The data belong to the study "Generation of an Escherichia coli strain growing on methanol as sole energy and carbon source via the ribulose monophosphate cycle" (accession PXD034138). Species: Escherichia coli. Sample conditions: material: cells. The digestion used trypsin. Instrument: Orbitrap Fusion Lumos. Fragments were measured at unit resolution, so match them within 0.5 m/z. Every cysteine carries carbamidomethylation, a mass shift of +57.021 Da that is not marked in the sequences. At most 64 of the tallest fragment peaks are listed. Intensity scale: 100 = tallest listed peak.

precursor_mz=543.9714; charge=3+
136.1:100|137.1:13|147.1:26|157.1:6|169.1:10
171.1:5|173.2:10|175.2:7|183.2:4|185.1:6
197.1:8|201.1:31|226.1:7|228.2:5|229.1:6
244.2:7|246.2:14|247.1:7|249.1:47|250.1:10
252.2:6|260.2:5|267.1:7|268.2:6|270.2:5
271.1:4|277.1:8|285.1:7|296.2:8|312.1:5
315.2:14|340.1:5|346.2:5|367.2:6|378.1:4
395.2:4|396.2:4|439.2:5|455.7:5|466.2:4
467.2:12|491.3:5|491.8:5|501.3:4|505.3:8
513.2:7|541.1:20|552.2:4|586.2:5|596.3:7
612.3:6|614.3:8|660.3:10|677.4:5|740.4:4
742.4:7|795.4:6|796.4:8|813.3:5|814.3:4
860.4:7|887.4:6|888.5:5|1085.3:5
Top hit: YLAEEHFKAPVVVK
Reliability: 99%
Could also be: none
Chemical formula: C78H120N18O20
Calculated mass: 1628.8926 Da
Mass error: -0.2 ppm
Intensity explained: 43%
Backbone bonds with an ion: 8 of 13
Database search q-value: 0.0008
From protein: Asparagine--tRNA ligase (asnS, P58694)
Residues: 344-357
Taxon: Escherichia coli
Annotation: 136.1: Y immonium; 249.1: a_2; 147.1: y_1; 541.1: y_5; 246.2: y_2; 173.2: y_3²⁺; 277.1: b_2; 742.4: b_13²⁺; 612.3: y_6; 229.1: y_2-NH3; 887.4: y_8; 677.4: y_12²⁺; 228.2: y_2-H2O; 740.4: y_7